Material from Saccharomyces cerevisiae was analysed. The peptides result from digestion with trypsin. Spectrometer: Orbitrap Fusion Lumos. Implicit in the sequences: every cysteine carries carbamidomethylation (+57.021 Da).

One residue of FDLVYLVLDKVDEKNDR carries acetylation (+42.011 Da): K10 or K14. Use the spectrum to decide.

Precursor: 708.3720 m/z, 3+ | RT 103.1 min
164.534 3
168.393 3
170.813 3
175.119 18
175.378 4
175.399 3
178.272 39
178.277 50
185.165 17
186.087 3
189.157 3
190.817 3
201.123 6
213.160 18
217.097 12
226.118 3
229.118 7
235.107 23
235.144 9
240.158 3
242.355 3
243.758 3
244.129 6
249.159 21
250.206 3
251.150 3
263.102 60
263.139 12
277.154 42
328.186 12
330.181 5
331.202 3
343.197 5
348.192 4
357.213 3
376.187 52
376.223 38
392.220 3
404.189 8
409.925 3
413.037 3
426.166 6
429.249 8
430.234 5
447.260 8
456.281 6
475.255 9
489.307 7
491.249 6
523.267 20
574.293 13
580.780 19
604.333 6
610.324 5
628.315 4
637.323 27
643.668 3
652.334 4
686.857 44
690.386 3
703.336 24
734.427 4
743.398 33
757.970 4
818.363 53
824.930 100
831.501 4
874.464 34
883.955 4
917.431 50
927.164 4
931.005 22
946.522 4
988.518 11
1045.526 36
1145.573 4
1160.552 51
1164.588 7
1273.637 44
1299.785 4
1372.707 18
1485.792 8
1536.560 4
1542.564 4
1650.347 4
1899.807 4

The modification is located at K14, i.e. FDLVYLVLDKVDEK[Acetyl]NDR. The ion evidence from y_5+ at 703.336, y_6+ at 818.363 and y_7+ at 917.431 matches a modified K14 and not a modification on K10.

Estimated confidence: probable, 90%
Annotation: 175.119 (y_1+) | 185.165 (LV-CO internal) | 201.123 (DL-CO internal) | 213.160 (LV internal) | 229.118 (DL internal) | 235.107 (a_2+) | 235.144 (VY-CO internal) | 244.129 (DK internal) | 249.159 (YL-CO internal) | 263.102 (b_2+) | 263.139 (VY internal) | 277.154 (YL internal) | 328.186 (DLV internal) | 343.197 (DKV internal) | 348.192 (a_3+) | 357.213 (LDK internal) | 376.187 (b_3+) | 376.223 (LVY internal) | 404.189 (y_3+) | 447.260 (a_4+) | 456.281 (VLDK internal) | 475.255 (b_4+) | 489.307 (LVYL internal) | 491.249 (DLVY internal) | 523.267 (y_8++) | 574.293 (y_4+) | 580.780 (y_9++) | 628.315 (y_10-H2O++) | 637.323 (y_10++) | 686.857 (y_11++) | 703.336 (y_5+) | 743.398 (y_12++) | 818.363 (y_6+) | 824.930 (y_13++) | 874.464 (y_14++) | 917.431 (y_7+) | 931.005 (y_15++) | 988.518 (y_16++) | 1045.526 (y_8+) | 1160.552 (y_9+) | 1273.637 (y_10+) | 1372.707 (y_11+) | 1485.792 (y_12+)